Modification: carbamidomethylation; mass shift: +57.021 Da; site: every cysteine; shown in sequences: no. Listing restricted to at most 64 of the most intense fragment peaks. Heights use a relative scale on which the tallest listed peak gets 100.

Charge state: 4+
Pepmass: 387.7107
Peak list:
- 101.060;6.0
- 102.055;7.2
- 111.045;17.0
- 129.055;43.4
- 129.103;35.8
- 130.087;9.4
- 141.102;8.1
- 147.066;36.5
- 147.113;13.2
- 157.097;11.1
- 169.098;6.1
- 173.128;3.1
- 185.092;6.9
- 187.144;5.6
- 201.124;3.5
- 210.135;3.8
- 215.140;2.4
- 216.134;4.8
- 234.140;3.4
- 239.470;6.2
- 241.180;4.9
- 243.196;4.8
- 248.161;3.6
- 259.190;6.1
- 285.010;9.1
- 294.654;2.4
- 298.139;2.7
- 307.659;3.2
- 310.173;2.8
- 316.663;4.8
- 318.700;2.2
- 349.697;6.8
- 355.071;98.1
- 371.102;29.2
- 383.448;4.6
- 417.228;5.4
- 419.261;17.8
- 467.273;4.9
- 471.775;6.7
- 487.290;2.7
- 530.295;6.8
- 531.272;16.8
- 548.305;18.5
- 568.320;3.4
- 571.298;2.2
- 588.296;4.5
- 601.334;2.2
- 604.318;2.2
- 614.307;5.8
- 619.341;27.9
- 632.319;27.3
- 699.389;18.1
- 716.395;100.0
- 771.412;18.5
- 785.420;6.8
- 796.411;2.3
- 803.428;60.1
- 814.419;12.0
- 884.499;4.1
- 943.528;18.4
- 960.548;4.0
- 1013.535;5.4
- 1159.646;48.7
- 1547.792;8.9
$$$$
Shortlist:
1) M[Oxidation]RLNTLSPAEGSKK: secure, 99%
Mods: oxidation on M1 | Calculated monoisotopic mass: 1546.8137 Da | Error: -0.0 ppm | Share of listed intensity explained: 53% | Backbone bonds with an ion: 9 of 13 | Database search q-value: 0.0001 | Protein: Large ribosomal subunit protein uL15 (rplO, P66072) | Species: Escherichia coli | Precursor neutral mass: 1546.814 Da | Order not fixed by the main ion series: M1-L3, G11-K13
Ions assigned:
ion	m/z
immonium E	102.055
y1-18	129.103
y1-17	130.087
int. PA-28	141.102
y1	147.113
int. SP-28	157.097
int. PA	169.098
int. LS-28	173.128
int. SP	185.092
int. TL-28	187.144
int. LS	201.124
y4^2	210.135
int. TL	215.140
int. SK	216.134
y7^3	239.470
int. PAE	298.139
b5-18^2	307.659
y6^2	310.173
b5^2	316.663
y7-18^2	349.697
b3	417.228
y4	419.261
b4-64	467.273
y5-18	530.295
b4	531.272
y5	548.305
b5-64	568.320
y6-18	601.334
b5-18	614.307
y6	619.341
b5	632.319
y7	716.395
y8-18	785.420
y8	803.428
b7-18	814.419

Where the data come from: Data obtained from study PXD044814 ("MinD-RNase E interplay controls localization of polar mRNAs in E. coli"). The sample comes from Escherichia coli. The study asks which proteins localize E. coli mRNAs to the cell poles. Polar transcripts tagged with MS2 binding sites, or an untagged binding-site control, were expressed in a minicell-producing strain. Proteins bound to MS2-GFP were pulled down from purified minicells with anti-GFP and identified by LC-MS/MS. Peptides were generated by digestion with trypsin. Instrument for these spectra: Q Exactive Plus. Multiply charged fragments may be listed at their singly charged m/z, since the data were charge-deconvoluted.